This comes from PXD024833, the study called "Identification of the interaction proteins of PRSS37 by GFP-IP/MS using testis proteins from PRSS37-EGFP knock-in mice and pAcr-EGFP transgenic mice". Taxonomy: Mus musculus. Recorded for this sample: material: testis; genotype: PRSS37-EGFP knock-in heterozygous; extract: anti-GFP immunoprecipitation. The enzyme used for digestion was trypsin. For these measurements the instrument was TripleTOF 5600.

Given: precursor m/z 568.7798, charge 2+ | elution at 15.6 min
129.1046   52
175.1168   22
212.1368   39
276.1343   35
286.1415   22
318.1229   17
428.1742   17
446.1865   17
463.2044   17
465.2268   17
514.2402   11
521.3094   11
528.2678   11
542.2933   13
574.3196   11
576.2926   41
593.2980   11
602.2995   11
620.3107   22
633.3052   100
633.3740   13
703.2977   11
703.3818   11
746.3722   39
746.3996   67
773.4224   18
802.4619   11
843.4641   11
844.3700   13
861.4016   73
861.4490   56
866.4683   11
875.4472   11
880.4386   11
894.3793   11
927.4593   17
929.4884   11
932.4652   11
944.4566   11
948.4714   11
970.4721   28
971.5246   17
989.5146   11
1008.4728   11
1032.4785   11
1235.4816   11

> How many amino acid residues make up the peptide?
Length: 9 residues.

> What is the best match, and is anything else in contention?
M(ox)KDLGIQC(cam)R (confident, 99%)

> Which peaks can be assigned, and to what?
175.1168 y1+; 212.1368 b2-CH4SO+; 276.1343 b2+; 318.1229 y2-NH3+; 446.1865 y3-NH3+; 463.2044 y3+; 576.2926 y4+; 633.3052 y5+; 746.3996 y6+; 861.4016 y7+; 971.5246 y8-H2O+; 989.5146 y8+

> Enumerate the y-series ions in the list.
y1, y3, y4, y5, y6, y7 and y8.

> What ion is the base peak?
m/z 633.3052 corresponds to y5+, i.e. the last 5 residues (GIQCR), charge 1+.